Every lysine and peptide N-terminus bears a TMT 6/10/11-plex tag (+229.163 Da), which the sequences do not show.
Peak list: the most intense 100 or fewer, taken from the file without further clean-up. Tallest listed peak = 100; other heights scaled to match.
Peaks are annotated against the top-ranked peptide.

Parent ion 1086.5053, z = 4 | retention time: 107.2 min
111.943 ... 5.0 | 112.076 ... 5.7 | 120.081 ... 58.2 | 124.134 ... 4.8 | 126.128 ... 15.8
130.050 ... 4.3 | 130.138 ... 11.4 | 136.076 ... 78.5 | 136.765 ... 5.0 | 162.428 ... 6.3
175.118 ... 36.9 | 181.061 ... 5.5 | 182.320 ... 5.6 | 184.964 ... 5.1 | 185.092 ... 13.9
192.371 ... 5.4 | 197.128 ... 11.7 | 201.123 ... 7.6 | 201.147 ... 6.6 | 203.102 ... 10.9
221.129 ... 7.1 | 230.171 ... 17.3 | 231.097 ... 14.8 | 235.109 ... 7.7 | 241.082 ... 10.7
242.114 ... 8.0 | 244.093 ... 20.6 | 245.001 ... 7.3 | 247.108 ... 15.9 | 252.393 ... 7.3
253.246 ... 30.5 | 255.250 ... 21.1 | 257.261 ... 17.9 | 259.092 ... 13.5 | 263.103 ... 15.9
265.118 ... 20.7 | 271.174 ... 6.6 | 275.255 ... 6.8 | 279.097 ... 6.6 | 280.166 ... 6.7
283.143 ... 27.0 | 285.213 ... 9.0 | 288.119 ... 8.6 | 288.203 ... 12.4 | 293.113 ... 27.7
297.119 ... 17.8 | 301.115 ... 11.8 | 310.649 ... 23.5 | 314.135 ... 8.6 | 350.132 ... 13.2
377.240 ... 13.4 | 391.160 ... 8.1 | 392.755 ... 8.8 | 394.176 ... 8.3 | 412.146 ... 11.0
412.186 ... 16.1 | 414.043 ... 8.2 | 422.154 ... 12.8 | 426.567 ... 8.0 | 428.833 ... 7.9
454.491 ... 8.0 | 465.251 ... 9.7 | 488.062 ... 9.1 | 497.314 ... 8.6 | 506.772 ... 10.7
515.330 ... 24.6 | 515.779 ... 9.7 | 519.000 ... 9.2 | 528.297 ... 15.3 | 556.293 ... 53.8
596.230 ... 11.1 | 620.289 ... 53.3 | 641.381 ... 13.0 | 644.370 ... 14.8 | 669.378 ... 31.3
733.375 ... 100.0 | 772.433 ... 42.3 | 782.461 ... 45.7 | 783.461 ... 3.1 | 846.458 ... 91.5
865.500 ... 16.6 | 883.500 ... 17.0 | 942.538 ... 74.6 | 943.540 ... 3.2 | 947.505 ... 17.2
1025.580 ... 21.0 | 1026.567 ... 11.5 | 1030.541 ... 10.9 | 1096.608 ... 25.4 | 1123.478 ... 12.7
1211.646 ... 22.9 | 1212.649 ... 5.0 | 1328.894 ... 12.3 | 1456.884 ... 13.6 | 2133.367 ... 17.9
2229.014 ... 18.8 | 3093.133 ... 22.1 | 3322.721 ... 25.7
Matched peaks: 175.12 y1, 288.20 y2, 201.15 y3^2+, 515.33 y4, 644.37 y5, 772.43 y6, 942.54 y8, 620.29 b3, 733.38 b4, 846.46 b5, 947.51 b6, 271.17 y2-NH3, 1025.58 y9-CH4SO, 1096.61 y10-CH4SO, 556.29 b3-CH4SO, 669.38 b4-CH4SO, 782.46 b5-CH4SO, 1030.54 b7-H2O, 288.12 int. TEG, 301.12 int. GQD, 350.13 int. DSF, 391.16 int. QDF, 394.18 int. FYT-H2O, 412.19 int. FYT, 422.15 int. YEE, 120.08 imm(F), 136.08 imm(Y), 230.17 intact tag, 126.13 reporter, 130.14 reporter, 783.46 b5-CH4SO 13C, 943.54 y8 13C
Interpretation: M[Oxidation]NELLTTEGQDFYTFYEEVYDSFDAM[Oxidation]GLQENLLR
Probability correct: 90%
Other candidates: none
Elemental formula: C190[13C]4H285N42[15N]O66S2 | Monoisotopic mass: 4341.9813 Da | Precursor mass error: +2.5 ppm | Intensity explained: 54% | Backbone bonds with an ion: 11 of 33 | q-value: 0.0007 | Protein: RNA helicase (KIW84_013648, Q8H1A5) | Residues: 20-53 | Protein's organism: Pisum sativum | Measured neutral mass: 4341.992 Da

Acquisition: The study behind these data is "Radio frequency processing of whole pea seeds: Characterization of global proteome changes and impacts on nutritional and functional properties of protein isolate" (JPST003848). Organism(s): Lathyrus oleraceus subsp. oleraceus. The peptides result from digestion with trypsin. The instrument in this experiment was Q Exactive.